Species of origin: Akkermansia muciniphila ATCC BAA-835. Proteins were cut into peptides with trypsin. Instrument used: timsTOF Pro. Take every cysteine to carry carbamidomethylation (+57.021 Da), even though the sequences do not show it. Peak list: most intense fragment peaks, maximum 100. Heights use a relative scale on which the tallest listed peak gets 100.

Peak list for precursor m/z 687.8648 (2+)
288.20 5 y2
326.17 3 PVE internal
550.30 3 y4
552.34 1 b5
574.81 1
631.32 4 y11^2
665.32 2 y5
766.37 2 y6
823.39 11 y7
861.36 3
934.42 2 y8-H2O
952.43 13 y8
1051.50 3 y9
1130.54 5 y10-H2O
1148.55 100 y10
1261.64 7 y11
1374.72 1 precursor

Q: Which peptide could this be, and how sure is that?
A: ILPVEGTDFDLR
Confidence: very strong, 99%